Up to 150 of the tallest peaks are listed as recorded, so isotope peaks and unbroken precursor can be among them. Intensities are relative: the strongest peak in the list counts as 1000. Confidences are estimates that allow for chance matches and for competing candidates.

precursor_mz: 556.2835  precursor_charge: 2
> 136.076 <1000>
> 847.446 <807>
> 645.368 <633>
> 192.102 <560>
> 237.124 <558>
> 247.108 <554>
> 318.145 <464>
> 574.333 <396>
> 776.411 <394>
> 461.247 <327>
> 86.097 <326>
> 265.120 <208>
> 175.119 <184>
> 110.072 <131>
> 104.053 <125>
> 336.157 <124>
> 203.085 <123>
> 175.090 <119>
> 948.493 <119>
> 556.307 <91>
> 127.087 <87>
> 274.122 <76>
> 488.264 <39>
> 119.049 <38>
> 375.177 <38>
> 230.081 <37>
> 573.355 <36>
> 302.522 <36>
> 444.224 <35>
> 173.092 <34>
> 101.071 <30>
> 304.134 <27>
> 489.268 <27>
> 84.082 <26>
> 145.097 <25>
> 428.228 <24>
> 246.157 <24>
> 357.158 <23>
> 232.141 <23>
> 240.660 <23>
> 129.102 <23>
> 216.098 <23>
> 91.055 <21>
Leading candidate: YTAMALSQAR
Certainty: confident, 99%
Next best: -
Modified residues: none | Formula: C47H78N14O15S | Mass error: +2.9 ppm | Observed mass: 1110.552 Da | Stretches of unproven order: S7-Q8
Assignments:
- y1, 175.119
- y2, 246.157
- y4, 461.247
- y5, 574.333
- y6, 645.368
- y7, 776.411
- y8, 847.446
- y9, 948.493
- b2, 265.120
- b3, 336.157
- y4-NH3, 444.224
- b2-H2O, 247.108
- b3-H2O, 318.145
- a2, 237.124
- internal-TA-CO, 145.097
- internal-TA, 173.092
- internal-AM-CO, 175.090
- internal-AM, 203.085
- internal-SQ, 216.098
- internal-AMA, 274.122
- internal-TAM, 304.134
- imm(L/I), 86.097
- imm(Q), 101.071
- imm(M), 104.053
- imm(Y), 136.076

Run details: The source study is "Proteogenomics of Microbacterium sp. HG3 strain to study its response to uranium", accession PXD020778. The sample material stems from Microbacterium sp. Sample conditions: strain: HG3. Protease: trypsin. Run on Q Exactive HF.